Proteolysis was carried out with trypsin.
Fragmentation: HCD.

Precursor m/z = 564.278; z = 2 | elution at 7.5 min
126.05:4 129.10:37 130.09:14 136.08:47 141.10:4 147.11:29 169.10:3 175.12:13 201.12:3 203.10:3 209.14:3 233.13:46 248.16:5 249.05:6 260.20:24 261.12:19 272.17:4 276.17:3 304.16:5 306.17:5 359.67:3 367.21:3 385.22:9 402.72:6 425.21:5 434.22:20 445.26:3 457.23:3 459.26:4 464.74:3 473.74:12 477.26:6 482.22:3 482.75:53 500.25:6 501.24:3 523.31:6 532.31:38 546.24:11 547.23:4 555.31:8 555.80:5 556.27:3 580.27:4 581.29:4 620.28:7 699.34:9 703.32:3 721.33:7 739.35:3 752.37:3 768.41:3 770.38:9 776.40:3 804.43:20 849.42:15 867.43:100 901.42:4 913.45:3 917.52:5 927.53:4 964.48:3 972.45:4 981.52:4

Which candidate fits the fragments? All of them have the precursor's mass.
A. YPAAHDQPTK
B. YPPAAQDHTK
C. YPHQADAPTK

B, that is, YPPAAQDHTK. b and y ions matched in the spectrum: 7 for A, 11 for B and 7 for C.

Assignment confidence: high, 99%
Identified fragments: 129.10 is y1-H2O; 130.09 is y1-NH3; 136.08 is immonium Y; 141.10 is internal PA-CO; 147.11 is y1; 169.10 is internal PA; 233.13 is a2; 248.16 is y2; 261.12 is b2; 367.21 is y3-H2O; 385.22 is y3; 425.21 is y8-H2O²⁺; 434.22 is y8²⁺; 473.74 is y9-H2O²⁺; 482.22 is b9-H2O²⁺; 482.75 is y9²⁺; 500.25 is b5; 580.27 is internal PPAAQD; 620.28 is internal PAAQDH; 699.34 is y6; 752.37 is y7-H2O; 770.38 is y7; 849.42 is y8-H2O; 867.43 is y8; 964.48 is y9